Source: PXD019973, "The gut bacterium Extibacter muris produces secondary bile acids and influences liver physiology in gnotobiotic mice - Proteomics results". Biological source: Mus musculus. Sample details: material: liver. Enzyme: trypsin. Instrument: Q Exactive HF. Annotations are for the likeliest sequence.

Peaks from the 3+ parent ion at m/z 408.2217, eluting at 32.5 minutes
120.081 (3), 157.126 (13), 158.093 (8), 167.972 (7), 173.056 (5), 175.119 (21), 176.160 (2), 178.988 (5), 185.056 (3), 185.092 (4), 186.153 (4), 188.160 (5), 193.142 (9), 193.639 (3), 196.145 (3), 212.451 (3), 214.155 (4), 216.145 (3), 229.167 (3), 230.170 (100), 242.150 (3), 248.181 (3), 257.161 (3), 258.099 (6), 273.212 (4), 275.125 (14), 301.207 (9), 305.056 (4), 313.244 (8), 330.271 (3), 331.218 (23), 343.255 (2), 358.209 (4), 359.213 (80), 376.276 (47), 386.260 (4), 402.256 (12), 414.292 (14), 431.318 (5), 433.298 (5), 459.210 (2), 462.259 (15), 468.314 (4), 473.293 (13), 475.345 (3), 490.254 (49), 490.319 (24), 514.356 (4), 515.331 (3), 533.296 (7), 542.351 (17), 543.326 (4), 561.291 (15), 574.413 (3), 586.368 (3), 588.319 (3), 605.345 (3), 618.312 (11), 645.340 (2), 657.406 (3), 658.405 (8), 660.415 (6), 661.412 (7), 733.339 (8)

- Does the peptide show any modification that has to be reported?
  Yes. On the peptide: a TMT 6/10/11-plex tag on the N-terminus and a TMT 6/10/11-plex tag on K7.

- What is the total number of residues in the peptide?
  Peptide length = 7 residues.

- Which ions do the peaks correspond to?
  230.17	tag ion
359.21	b1
490.25	b2
376.28	y1
490.32	y2
331.22	a1
561.29	b3
462.26	a2
473.29	y2-17
618.31	b4
733.34	b5
533.30	a3
173.06	int. GD
605.35	y3
588.32	y3-17
645.34	y4-17

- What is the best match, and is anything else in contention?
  {"(+229.16)-EMAGDNK(+229.16)": "99%"}

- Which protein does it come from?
  Stress-70 protein, mitochondrial (Hspa9, P38647), residues 492 to 498.

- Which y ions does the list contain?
  y1, y2 and y3.

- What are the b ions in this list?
  b1, b2, b3, b4 and b5.

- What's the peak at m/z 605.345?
  For m/z 605.345, the assignment is y3: the last 3 residues (DNK), charge 1+.